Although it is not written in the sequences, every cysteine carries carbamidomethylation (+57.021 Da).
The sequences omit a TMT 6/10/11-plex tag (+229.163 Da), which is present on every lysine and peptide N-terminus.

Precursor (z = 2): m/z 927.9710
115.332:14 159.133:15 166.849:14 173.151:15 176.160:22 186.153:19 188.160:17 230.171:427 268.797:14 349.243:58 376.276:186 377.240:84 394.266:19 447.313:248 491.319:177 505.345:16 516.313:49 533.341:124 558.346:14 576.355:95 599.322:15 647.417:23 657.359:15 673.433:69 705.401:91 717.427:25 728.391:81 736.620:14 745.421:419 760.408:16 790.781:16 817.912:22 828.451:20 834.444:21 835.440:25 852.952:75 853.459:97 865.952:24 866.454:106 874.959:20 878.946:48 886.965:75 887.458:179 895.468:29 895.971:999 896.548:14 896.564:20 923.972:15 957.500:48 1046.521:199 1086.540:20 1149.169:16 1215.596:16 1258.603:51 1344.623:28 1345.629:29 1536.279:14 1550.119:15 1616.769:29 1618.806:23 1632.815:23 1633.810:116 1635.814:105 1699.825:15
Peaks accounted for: 376.276 is y1, 447.313 is y2, 576.355 is y3, 705.401 is y4, 834.444 is y5, 377.240 is b1, 533.341 is b2, 745.421 is b4, 558.346 is y3-H2O, 1046.521 is y7-CH4SO, 1258.603 is y9-CH4SO, 516.313 is b2-NH3, 728.391 is b4-NH3, 957.500 is b6-CH4SO, 1086.540 is b7-CH4SO, 1344.623 is b9-CH4SO, 349.243 is a1, 505.345 is a2, 717.427 is a4, 895.971 is parent-CH4SO 2+, 230.171 is intact tag, 1345.629 is b9-CH4SO M+1
Rank 1: FRPDM(ox)EEEEAK
P(correct): 0.99
Mods: oxidation on M5
Calculated monoisotopic mass: 1853.9235 Da
Mass error: +2.1 ppm
Explained intensity: 67%
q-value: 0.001
From protein: Proteasome subunit beta type-7 (Psmb7, P70195)
Taxon: Mus musculus
Measured neutral mass: 1853.927 Da

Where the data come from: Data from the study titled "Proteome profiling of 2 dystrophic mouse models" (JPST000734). Sample origin: Mus musculus. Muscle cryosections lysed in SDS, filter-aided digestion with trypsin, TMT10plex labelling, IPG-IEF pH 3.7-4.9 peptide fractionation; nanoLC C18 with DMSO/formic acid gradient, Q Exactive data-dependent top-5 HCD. The sample: strain: C57BL/6 background; material: tibialis anterior muscle; health: mixed: healthy and Duchenne muscular dystrophy models; time: 80 weeks of age; multiplexed genotypes: wild type, mdx, mdx52 (3 mice each); fraction: IEF fraction 39. Protein cleavage by trypsin. The instrument was Q Exactive, and the fragmentation method was HCD.